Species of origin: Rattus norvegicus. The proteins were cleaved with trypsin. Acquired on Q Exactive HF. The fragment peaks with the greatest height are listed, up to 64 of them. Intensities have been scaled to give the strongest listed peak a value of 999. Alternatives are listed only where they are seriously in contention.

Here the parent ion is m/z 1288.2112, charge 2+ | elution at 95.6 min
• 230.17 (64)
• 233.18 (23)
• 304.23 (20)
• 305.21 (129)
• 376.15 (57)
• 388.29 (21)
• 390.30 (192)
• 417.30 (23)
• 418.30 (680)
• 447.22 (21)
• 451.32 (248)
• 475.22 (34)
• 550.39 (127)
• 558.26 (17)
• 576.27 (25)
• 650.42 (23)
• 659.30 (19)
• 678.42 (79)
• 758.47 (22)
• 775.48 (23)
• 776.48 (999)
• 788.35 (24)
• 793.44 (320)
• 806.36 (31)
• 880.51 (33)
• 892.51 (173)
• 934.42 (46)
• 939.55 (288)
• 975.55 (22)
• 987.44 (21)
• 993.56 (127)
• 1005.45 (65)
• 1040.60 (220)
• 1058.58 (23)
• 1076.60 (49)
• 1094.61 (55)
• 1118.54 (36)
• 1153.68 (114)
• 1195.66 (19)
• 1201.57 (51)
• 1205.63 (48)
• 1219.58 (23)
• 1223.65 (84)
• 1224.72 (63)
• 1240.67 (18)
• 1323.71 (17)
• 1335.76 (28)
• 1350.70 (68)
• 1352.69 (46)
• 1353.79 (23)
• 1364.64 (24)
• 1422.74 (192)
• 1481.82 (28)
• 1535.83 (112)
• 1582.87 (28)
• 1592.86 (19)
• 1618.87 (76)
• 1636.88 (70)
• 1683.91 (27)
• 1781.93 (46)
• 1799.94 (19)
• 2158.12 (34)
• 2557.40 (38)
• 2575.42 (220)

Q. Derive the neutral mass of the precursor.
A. 2574.408 Da; that is (m/z − 1.00728) times 2.

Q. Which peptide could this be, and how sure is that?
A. [TMTpro]-LPYDVTTEQALTYPEVK[TMTpro]
Posterior probability: 0.99

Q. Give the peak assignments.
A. y4 776.48, b1 418.30, b4 793.44, y5 939.55, y1 451.32, y6 1040.60, parent 2575.42, a1 390.30, b10 1422.74, b5 892.51, whole tag 305.21, y2 550.39, b6 993.56, y7 1153.68, b11 1535.83, b8 1223.65, b3 678.42, b12-H2O 1618.87, b12 1636.88, y8 1224.72, int(PYD) 376.15, b7 1094.61, b7-H2O 1076.60, b8-H2O 1205.63, b13-H2O 1781.93, y16 2158.12, int(PYDV) 475.22, y11 1582.87, y9-NH3 1335.76, y10 1481.82, y12 1683.91, int(PYDVT) 576.27, a3 650.42, y4-H2O 758.47, b6-H2O 975.55, b13 1799.94, a8 1195.66

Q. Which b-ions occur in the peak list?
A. b1, b3, b4, b5, b6, b7, b8, b10, b11, b12 and b13.

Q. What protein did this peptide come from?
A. IQ motif containing GTPase activating protein 2 (Iqgap2, A0A8I6AM38), residues 1025 to 1041.

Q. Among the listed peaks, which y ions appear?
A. y1, y2, y4, y5, y6, y7, y8, y10, y11, y12 and y16.